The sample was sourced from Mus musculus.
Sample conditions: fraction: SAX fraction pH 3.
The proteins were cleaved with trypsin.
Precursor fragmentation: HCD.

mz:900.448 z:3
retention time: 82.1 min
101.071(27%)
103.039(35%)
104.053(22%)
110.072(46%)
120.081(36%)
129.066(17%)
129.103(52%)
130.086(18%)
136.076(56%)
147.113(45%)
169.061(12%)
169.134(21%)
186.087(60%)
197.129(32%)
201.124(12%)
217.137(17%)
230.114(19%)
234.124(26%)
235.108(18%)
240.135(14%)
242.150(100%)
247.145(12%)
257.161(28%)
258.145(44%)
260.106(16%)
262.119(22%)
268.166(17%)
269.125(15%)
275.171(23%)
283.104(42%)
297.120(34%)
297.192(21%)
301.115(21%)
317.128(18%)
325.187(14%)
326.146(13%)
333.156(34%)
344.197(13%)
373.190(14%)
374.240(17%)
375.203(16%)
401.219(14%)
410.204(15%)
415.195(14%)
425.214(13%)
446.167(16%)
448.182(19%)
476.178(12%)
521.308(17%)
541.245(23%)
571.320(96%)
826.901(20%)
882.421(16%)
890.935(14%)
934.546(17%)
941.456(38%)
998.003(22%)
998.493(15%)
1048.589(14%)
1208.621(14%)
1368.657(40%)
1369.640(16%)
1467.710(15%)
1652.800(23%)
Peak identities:
  147.113 y1+ +K
  275.171 y2+ +Q
  374.240 y3+ +V
  521.308 y4+ +F
  934.546 y8+
  1048.589 y9+ +N
  1208.621 y10+ +C[Carbamidomethyl]
  1368.657 y11+ +C[Carbamidomethyl]
  1467.710 y12+ +V
  1652.800 y14+ +GQ
  826.901 y14++
  890.935 y15++ +Q
  941.456 y16++ +T
  998.003 y17++ +L
  129.066 b2+ +GA
  242.150 b3+ +L
  373.190 b4+ +M
  129.103 y1-H2O+
  130.086 y1-NH3+
  257.161 y2-H2O+
  258.145 y2-NH3+
  882.421 y15-NH3++
  541.245 b6-NH3+
  101.071 a2+
  317.128 internal MAN
  333.156 internal ANF
  375.203 internal NFL
  415.195 internal TQGQ
  104.053 imm M
  120.081 imm F
Sequences that fit:
1. GALMANFLTQGQVC[Carbamidomethyl]C[Carbamidomethyl]NGTRVFVQK, 0.99
Formula: C115H187N35O34S3
Calculated mass: 2698.3142 Da
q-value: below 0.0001
From protein: 4-trimethylaminobutyraldehyde dehydrogenase (Aldh9a1, Q9JLJ2)
Position in protein: 275-298
Observed mass: 2698.322 Da
Order taken from the database: G1-A2, A5-F7, G11-Q12, G17-V20